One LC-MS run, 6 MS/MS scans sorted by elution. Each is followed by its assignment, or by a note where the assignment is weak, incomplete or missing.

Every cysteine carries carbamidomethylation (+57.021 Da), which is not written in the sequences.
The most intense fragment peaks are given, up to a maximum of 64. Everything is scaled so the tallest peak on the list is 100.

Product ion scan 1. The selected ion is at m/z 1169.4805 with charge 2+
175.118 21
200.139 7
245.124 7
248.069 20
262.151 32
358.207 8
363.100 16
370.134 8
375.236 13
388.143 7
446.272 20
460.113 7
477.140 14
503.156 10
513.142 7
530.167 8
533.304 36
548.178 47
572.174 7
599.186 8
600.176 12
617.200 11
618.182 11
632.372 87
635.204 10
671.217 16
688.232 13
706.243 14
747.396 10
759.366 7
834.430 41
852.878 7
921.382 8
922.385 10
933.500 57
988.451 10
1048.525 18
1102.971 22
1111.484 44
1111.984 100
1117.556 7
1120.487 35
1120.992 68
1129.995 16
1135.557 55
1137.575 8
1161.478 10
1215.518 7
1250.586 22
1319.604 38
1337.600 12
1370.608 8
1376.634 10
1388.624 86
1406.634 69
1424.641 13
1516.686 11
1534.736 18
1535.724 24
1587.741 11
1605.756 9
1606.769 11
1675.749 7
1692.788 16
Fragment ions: 632.372 (y6), 1406.634 (y14-98), 1120.992 (parent-98^2 isotope), 933.500 (y9), 1135.557 (y11), 548.178 (b5), 834.430 (y8), 1319.604 (y13-98), 533.304 (y5), 1120.487 (parent-98^2), 262.151 (y2), 1250.586 (y12), 175.118 (y1), 446.272 (y4), 248.069 (b2), 1048.525 (y10), 1534.736 (y15-98), 363.100 (b3), 1692.788 (y17-98), 477.140 (b4), 706.243 (b7), 688.232 (b7-18), 375.236 (y3), 618.182 (b6-17), 1606.769 (y16-98 isotope), 617.200 (b6-18), 747.396 (y7), 635.204 (b6), 1605.756 (y16-98), 358.207 (y3-17), 921.382 (b9), 530.167 (b5-18), 245.124 (y2-17), 388.143 (DNAS internal), 460.113 (b4-17), 200.139 (AK internal), 1117.556 (y11-18)
ID: SCDNASAKSS[Phospho]DSDVSDVSAISR - 0.95
PTMs: phosphorylation on S10 | Chemical formula: C86H145N28O44PS | Monoisotopic mass: 2336.9428 Da | Explained intensity: 64% | Backbone bonds with an ion: 19 of 21

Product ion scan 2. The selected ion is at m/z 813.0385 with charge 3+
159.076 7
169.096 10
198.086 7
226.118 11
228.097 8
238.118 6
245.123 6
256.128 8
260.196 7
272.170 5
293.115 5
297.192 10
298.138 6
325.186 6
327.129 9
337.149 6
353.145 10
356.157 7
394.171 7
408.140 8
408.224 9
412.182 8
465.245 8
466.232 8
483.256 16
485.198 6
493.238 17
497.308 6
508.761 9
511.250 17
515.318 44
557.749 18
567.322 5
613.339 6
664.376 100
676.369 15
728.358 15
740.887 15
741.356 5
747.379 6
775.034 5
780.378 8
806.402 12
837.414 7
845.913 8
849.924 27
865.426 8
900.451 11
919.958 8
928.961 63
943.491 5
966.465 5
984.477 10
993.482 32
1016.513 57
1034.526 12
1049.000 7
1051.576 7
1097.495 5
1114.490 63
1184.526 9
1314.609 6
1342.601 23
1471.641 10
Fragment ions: 728.358 (y6), 780.378 (parent-98^3), 865.426 (y7), 845.913 (y14-98^2), 408.140 (b3), 613.339 (y5), 293.115 (b2)
ID: YEDIKS[Phospho]KEEQELHDIHSTR - 0.90
PTMs: phosphorylation on S6 | Chemical formula: C100H158N29O40P | Monoisotopic mass: 2436.0958 Da | Explained intensity: 7% | Backbone bonds with an ion: 5 of 18

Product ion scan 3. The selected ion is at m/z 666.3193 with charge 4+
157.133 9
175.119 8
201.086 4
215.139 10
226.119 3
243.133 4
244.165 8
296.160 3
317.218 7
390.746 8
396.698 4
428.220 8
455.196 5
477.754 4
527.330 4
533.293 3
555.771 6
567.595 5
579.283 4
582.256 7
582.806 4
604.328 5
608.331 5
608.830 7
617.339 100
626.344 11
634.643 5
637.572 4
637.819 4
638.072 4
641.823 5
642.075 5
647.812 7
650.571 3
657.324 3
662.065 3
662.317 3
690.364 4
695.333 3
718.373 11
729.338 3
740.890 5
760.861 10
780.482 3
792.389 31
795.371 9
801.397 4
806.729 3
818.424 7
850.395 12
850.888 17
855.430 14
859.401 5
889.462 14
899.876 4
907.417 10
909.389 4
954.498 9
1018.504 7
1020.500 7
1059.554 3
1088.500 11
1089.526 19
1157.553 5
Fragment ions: 855.430 (y8), 718.373 (y7), 954.498 (y9), 428.220 (y8^2), 317.218 (y3), 740.890 (y14^2), 642.075 (parent-98^4 isotope), 604.328 (y6), 641.823 (parent-98^4), 477.754 (y9^2), 533.293 (y5), 662.317 (parent-17^4 isotope), 662.065 (parent-17^4)
ID: KSSSS[Phospho]VHLM[Oxidation]EPQTTVVHNATDGIK - 0.25; KSSS[Phospho]SVHLM[Oxidation]EPQTTVVHNATDGIK - 0.20; KS[Phospho]SSSVHLM[Oxidation]EPQTTVVHNATDGIK - 0.20; KSS[Phospho]SSVHLM[Oxidation]EPQTTVVHNATDGIK - 0.15; something else - 0.20
Probably co-isolated: ELAEAQDDSILK/2 at m/z 666.34, with 243.133 (b2), 690.364 (y6), 818.424 (y7), 889.462 (y8), 1018.504 (y9)

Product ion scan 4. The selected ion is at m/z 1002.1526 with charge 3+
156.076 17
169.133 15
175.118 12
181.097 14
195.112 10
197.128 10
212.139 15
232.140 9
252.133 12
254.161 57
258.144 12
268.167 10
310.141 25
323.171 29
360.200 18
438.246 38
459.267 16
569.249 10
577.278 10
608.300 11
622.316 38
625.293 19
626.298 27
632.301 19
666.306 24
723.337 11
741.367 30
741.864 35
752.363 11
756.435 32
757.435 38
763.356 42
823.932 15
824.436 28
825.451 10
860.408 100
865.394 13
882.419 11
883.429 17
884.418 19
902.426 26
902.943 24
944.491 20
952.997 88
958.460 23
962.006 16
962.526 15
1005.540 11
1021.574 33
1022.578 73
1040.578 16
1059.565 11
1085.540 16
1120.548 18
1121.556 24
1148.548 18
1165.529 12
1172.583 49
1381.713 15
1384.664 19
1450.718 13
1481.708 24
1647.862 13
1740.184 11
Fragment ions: 860.408 (y8), 254.161 (b2), 1172.583 (y11), 763.356 (y7), 438.246 (b4-98), 622.316 (PTTPPQ internal), 741.864 (y14^2 isotope), 741.367 (y14^2), 323.171 (PPQ internal), 902.426 (b8), 310.141 (PPD internal), 1481.708 (y14), 666.306 (y6), 1121.556 (b21^2), 1384.664 (y13), 632.301 (PPQPPD internal), 884.418 (b8-18), 156.076 (y1), 252.133 (PPG internal), 569.249 (y5), 577.278 (PPPGPM internal)
ID: RPTT[Phospho]PAPTPTTPPQPPDPSKPPPGPMQH - 0.65; RPT[Phospho]TPAPTPTTPPQPPDPSKPPPGPMQH - 0.15; RPTTPAPT[Phospho]PTTPPQPPDPSKPPPGPMQH - 0.05; something else - 0.15

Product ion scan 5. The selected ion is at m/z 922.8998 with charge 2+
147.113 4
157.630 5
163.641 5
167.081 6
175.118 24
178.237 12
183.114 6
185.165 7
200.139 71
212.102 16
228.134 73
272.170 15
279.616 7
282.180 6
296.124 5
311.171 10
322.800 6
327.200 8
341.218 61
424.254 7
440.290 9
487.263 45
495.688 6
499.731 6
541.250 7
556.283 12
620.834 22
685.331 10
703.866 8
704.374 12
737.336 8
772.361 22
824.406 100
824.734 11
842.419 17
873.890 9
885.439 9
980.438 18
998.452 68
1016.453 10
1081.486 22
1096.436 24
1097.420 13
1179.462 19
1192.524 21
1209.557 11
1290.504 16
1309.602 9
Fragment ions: 228.134 (b2), 200.139 (a2), 998.452 (y9-98), 341.218 (b3), 487.263 (y4), 1096.436 (y9), 175.118 (y1), 772.361 (y7-98), 1179.462 (y10-98), 556.283 (y5-98), 685.331 (y6-98), 440.290 (b4), 873.890 (parent-98^2), 499.731 (y9-98^2)
ID: NILVQT[Phospho]PESES[Phospho]PQSR - 0.98
PTMs: phosphorylation on T6 and phosphorylation on S11 | Chemical formula: C70H119N21O33P2 | Monoisotopic mass: 1843.7754 Da | Explained intensity: 51% | Backbone bonds with an ion: 6 of 14

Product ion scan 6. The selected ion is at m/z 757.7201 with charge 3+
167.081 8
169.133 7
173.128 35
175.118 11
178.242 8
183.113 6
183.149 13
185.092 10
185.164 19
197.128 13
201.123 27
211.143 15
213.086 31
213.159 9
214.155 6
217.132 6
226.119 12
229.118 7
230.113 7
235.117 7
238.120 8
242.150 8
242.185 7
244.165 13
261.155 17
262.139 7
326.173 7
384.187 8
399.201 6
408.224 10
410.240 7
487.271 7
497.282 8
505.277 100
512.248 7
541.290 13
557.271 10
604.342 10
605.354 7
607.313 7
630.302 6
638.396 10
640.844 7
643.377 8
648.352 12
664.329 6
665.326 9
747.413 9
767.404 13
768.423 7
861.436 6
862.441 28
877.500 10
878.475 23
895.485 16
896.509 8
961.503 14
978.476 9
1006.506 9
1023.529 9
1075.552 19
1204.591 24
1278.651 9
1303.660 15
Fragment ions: 505.277 (y5), 261.155 (y3), 895.485 (y8), 767.404 (y7), 604.342 (y6), 408.224 (y4), 1006.506 (y9-17), 1023.529 (y9), 1278.651 (y12), 384.187 (PSAQ internal), 242.150 (b2), 512.248 (PSAQQ internal), 214.155 (a2)
ID: QLLKTES[Phospho]LPSAQQYVPFGGK - 0.55; QLLKTESLPS[Phospho]AQQYVPFGGK - 0.25; QLLKT[Phospho]ESLPSAQQYVPFGGK - 0.10
Probably co-isolated: LVVENVDVLTQMR/2 at m/z 758.42, with 175.118 (y1), 213.159 (b2), 648.352 (y5), 747.413 (y6), 862.441 (y7), 1075.552 (y9), 1204.591 (y10), 1303.660 (y11)

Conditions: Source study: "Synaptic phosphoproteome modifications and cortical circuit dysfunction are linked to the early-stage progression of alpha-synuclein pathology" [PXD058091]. Source organism: Mus musculus. Cortex homogenized in ammonium bicarbonate with inhibitors, acetone precipitated, reduced/alkylated (iodoethanol), barocycler trypsin digestion, C18 desalting, PolyMAC phosphopeptide enrichment; nanoLC C18 160-min gradient, Orbitrap Fusion Lumos DDA HCD. Conditions of this sample: strain: C57; material: sensorimotor cortex homogenate; treatment: alpha-synuclein preformed fibrils; time: 3 months post-injection; extract: phosphopeptide enrichment (PolyMAC). Enzyme used for proteolysis: trypsin. The instrument was Orbitrap Fusion Lumos, and the fragmentation method was HCD.